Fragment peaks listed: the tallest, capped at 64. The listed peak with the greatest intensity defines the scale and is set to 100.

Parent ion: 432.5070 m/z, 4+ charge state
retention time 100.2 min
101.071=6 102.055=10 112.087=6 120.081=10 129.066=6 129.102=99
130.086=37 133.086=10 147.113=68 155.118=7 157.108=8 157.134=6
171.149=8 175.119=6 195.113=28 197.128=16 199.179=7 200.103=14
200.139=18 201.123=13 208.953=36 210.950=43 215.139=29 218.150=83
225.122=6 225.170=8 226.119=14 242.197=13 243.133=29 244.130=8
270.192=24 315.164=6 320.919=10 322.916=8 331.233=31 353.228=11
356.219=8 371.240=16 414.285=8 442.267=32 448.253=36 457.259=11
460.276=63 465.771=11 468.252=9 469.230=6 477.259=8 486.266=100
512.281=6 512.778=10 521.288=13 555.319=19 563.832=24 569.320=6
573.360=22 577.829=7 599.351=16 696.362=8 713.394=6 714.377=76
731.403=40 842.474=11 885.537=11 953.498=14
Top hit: RLTDLDKAQLLEIAK (high)
Modifications: none; Molecular formula: C76H135N21O24; Calculated monoisotopic mass: 1725.9989 Da; Mass error: +0.0 ppm; Matched intensity: 74%; Backbone bonds with an ion: 13 of 14; Precursor neutral mass: 1725.999 Da; Order not shown by the fragments: R1-L2
Peak annotations:
- 147.113: y1
- 218.150: y2
- 331.233: y3
- 460.276: y4
- 573.360: y5
- 885.537: y8
- 270.192: b2
- 371.240: b3
- 486.266: b4
- 599.351: b5
- 714.377: b6
- 842.474: b7
- 457.259: b8^2
- 521.288: b9^2
- 577.829: b10^2
- 129.102: y1-18
- 130.086: y1-17
- 200.139: y2-18
- 201.123: y2-17
- 442.267: y4-18
- 353.228: b3-18
- 468.252: b4-18
- 696.362: b6-18
- 448.253: b8-18^2
- 512.281: b9-18^2
- 512.778: b9-17^2
- 569.320: b10-17^2
- 242.197: a2
- 197.128: internal-LT-18
- 200.103: internal-AQ
- 215.139: internal-LT
- 225.122: internal-LE-18
- 243.133: internal-LE
- 244.130: internal-DK
- 315.164: internal-DKA
- 356.219: internal-LLE
- 101.071: Imm-Q
- 102.055: Imm-E
- 112.087: Imm-R-17

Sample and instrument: Organism of origin: Homo sapiens. Experimental condition: material: peripheral blood mononuclear cells; treatment: inflammatory stimulation; extract: nuclear proteins; method: Q Exactive LC-MS/MS. The protease used was trypsin. The method of fragmentation was HCD.